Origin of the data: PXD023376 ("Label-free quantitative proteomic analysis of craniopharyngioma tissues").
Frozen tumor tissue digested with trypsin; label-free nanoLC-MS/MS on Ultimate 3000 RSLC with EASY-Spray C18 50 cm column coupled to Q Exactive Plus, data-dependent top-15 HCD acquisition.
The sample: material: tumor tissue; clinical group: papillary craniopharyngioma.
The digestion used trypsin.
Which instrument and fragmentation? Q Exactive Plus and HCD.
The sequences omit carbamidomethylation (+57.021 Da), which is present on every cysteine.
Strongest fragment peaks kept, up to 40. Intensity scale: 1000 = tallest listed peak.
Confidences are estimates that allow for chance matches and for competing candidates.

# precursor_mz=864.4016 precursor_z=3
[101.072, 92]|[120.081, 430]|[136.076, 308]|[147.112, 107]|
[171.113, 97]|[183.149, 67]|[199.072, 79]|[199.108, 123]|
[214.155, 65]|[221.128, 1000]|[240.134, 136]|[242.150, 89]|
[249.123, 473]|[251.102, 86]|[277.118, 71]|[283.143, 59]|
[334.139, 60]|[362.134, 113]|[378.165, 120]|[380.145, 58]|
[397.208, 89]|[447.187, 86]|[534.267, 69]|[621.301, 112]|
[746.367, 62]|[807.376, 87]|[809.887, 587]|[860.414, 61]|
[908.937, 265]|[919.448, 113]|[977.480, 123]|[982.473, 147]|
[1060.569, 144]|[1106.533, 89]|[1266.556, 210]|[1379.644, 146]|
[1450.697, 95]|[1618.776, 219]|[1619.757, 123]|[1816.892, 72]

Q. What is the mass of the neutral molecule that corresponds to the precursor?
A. By the relation M = (m/z − 1.00728) × 3, M is 2590.183 Da.

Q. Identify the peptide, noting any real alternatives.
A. TFESYFPTPAALCEGLWSHSYK (confidence 0.99)

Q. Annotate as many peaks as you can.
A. 221.128 a2 | 809.887 y14^2 | 249.123 b2 | 120.081 imm. F | 136.076 imm. Y | 908.937 y16^2 | 1618.776 y14 | 1266.556 y10 | 982.473 y17^2 | 1379.644 y11 | 240.134 int PAA | 977.480 y8 | 199.108 y3^2 | 378.165 b3 | 362.134 int ESY-H2O | 621.301 y5 | 147.112 y1 | 171.113 int GL | 1450.697 y12 | 1106.533 y9 | 397.208 y3 | 807.376 y6 | 447.187 b4-H2O | 251.102 int SY | 1816.892 y16 | 277.118 int FE | 534.267 y4 | 860.414 y15^2 | 380.145 int ESY